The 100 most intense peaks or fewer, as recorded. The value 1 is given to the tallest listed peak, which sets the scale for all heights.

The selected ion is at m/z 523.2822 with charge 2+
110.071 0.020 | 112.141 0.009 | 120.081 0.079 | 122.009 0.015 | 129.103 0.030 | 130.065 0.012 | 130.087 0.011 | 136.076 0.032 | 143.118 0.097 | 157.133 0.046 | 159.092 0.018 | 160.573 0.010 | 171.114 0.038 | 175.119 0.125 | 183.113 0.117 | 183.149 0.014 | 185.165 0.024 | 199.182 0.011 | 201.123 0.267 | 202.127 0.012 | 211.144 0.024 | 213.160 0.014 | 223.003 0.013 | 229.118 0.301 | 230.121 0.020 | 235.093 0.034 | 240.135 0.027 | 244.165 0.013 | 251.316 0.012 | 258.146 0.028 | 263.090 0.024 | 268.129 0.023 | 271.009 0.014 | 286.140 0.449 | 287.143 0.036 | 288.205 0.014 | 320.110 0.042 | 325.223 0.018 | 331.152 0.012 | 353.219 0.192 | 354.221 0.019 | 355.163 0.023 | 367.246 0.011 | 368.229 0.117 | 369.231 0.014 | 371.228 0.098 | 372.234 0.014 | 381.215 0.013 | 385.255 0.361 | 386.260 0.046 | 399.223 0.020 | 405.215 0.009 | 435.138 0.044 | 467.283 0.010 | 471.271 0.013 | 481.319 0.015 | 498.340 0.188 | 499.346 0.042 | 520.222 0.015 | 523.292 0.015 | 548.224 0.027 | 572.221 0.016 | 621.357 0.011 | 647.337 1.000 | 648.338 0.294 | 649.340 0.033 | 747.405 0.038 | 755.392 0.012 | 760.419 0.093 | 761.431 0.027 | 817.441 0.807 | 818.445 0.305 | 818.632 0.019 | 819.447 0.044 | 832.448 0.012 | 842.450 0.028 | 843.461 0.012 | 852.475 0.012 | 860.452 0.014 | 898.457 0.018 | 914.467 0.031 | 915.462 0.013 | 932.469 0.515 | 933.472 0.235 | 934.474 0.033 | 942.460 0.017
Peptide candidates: {"LDGLC(mmts)IPLR": "confident"}
Modifications: methylthio (MMTS) blocking on C5
Formula: C45H80N12O12S2
Mass error: +3.7 ppm
Intensity explained: 84%
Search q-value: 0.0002
Taxon: Rattus norvegicus
Precursor neutral mass: 1044.550 Da
Peak annotations: 143.12 internal GL-CO; 171.11 internal GL; 175.12 y1; 183.15 internal IP-CO; 201.12 a2; 202.13 a2 M+1; 211.14 internal IP; 229.12 b2; 230.12 b2 M+1; 235.09 internal LC(mmts)-CO; 258.15 a3; 263.09 internal LC(mmts); 268.13 b3-H2O; 286.14 b3; 287.14 b3 M+1; 288.21 y2; 320.11 internal GLC(mmts); 367.25 y3-H2O; 368.23 y3-NH3; 369.23 y3-NH3 M+1; 371.23 a4; 372.23 a4 M+1; 381.22 b4-H2O; 385.26 y3; 386.26 y3 M+1; 399.22 b4; 435.14 internal DGLC(mmts); 498.34 y4; 499.35 y4 M+1; 520.22 a5; 548.22 b5; 647.34 y5; 648.34 y5 M+1; 649.34 y5 M+2; 760.42 y6; 817.44 y7; 818.45 y7 M+1; 819.45 y7 M+2; 932.47 y8; 933.47 y8 M+1; 934.47 y8 M+2

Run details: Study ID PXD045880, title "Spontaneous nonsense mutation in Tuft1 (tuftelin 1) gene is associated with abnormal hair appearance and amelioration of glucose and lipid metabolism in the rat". The sample under study is from Rattus norvegicus. The peptides result from digestion with trypsin. Spectra were recorded on Orbitrap Exploris 480 using HCD fragmentation.